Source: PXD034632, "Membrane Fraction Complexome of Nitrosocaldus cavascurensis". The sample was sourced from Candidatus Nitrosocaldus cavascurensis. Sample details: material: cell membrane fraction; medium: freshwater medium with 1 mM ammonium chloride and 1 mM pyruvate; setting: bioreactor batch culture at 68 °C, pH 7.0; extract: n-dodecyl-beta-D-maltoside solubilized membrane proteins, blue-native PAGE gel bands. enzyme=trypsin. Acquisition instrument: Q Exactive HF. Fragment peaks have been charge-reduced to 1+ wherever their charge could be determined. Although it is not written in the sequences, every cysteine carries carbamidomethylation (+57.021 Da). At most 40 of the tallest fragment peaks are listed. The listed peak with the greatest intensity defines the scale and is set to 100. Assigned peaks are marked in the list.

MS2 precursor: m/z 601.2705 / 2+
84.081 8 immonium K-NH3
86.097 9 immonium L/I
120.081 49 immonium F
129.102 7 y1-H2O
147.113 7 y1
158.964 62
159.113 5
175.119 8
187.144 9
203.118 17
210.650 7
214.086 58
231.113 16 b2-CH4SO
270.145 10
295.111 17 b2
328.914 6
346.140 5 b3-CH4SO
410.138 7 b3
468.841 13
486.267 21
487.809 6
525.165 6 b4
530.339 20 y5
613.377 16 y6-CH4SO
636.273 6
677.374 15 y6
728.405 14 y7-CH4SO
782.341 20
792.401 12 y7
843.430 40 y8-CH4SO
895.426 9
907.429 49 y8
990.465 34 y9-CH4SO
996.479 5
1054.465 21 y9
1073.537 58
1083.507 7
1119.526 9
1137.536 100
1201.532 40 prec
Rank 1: FM(ox)DDM(ox)GGLRK
Estimated probability: 99%
Not ruled out: -
PTMs: oxidation on M2 and oxidation on M5; Precursor mass error: -0.2 ppm; Explained intensity: 47%; Bonds covered: 6 of 9; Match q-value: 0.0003; Taxon: Candidatus Nitrosocaldus